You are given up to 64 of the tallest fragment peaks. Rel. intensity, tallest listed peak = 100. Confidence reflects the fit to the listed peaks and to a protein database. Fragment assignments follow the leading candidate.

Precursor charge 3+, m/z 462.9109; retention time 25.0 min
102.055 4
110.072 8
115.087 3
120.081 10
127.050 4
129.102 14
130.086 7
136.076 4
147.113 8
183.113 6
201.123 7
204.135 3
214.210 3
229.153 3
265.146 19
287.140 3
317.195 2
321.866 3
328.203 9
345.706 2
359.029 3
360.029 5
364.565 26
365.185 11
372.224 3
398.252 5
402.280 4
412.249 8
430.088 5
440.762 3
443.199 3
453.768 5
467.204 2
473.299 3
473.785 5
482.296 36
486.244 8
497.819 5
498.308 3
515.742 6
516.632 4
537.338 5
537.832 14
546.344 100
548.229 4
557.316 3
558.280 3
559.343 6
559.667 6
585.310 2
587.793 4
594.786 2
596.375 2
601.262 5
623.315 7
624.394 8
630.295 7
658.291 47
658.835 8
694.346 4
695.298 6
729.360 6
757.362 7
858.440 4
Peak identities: 147.113 (y1+ +K), 858.440 (y8+), 265.146 (b4++), 515.742 (b9++), 129.102 (y1-H2O+), 130.086 (y1-NH3+), 102.055 (imm(E))
Potential peptides:
  RRTDPECTAPLK	0.90
PTMs: none
Elemental formula: C57H99N19O19S
Calculated mass: 1385.7085 Da
Matched intensity: 12%
Bond coverage: 3 of 11
Source protein: Cap-specific mRNA (nucleoside-2'-O-)-methyltransferase 1 (Cmtr1, Q9DBC3)
Protein positions: 3-14
Organism: Mus musculus
Residues the ladder does not order: R1-D4, P5-A9, P10-L11

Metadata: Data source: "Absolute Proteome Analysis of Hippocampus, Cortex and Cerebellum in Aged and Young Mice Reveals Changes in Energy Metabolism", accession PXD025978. The biological source of the sample is Mus musculus. Sample details: strain: C57BL/10J; extract: SDS lysate, MED FASP LysC and trypsin digest. The proteins had been digested by trypsin. Instrument: Q Exactive HF (fragmentation by HCD).